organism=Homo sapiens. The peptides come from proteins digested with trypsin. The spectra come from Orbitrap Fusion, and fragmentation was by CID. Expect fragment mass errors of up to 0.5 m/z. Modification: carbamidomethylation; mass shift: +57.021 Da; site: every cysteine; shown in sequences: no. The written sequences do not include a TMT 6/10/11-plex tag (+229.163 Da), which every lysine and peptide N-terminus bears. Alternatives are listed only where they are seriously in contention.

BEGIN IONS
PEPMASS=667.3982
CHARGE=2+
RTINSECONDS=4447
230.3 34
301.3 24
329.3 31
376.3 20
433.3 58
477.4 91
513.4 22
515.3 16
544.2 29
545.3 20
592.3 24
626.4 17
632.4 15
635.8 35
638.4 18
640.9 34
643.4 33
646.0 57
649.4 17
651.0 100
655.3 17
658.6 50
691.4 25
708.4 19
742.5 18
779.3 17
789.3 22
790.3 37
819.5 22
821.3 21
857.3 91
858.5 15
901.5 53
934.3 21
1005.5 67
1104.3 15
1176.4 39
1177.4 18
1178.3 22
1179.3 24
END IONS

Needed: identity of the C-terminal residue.
K = lysine.

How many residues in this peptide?
The peptide is 8 residues long.

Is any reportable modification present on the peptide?
The answer is no.

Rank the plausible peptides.
AVLLCDGK
Confidence: very likely

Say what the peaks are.
376.3 [y1], 433.3 [y2], 708.4 [y4], 821.3 [y5], 301.3 [b1], 513.4 [b3], 626.4 [b4], 901.5 [b6], 691.4 [y4-NH3], 658.6 [p-H2O++]

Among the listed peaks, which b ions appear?
b1, b3, b4 and b6.